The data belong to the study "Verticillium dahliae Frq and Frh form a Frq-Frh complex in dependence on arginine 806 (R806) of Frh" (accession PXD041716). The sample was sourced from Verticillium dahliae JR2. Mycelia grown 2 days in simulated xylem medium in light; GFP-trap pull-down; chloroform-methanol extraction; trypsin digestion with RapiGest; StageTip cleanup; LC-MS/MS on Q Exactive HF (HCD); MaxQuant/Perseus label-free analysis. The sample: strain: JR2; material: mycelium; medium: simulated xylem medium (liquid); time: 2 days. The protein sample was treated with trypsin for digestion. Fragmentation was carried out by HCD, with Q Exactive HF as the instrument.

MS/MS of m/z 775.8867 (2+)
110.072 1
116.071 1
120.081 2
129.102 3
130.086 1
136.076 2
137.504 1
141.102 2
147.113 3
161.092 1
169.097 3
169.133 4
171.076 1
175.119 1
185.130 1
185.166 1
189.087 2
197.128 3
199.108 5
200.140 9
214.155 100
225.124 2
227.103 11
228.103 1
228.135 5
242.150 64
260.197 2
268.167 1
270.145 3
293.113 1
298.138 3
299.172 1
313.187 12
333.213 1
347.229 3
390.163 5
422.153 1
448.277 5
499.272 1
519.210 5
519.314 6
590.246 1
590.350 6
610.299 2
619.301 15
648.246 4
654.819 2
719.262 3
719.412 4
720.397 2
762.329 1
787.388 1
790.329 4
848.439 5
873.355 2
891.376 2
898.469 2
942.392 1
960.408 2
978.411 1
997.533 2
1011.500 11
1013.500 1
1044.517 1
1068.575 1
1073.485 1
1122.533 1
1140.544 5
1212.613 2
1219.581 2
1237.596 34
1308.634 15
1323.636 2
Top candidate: no reliable match
Neutral mass: 1549.759 Da